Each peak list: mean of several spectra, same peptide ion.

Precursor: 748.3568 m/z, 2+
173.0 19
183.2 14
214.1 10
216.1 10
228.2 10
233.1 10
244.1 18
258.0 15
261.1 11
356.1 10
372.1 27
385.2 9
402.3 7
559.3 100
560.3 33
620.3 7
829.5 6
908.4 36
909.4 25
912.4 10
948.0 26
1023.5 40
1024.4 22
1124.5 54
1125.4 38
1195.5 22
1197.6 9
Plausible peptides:
- GGWATDGEYPLTTK (confidence 0.90)
Modifications: none; Formula: C67H98N16O23
Assignments:
173.0 19 unknown
183.2 14 unknown
214.1 10 unknown
216.1 10 unknown
228.2 10 unknown
233.1 10 unknown
244.1 18 unknown
258.0 15 unknown
261.1 11 unknown
356.1 10 unknown
372.1 27 b4
385.2 9 unknown
402.3 7 unknown
559.3 100 y5
560.3 33 y5 M+1
620.3 7 unknown
829.5 6 unknown
908.4 36 y8
909.4 25 y8 M+1
912.4 10 unknown
948.0 26 unknown
1023.5 40 y9
1024.4 22 y9 M+1
1124.5 54 y10
1125.4 38 y10 M+1
1195.5 22 y11
1197.6 9 unknown

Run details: This one is from Zea mays. Precursors were fragmented using HCD. Low-resolution MS/MS; allow 0.5 m/z on fragment masses.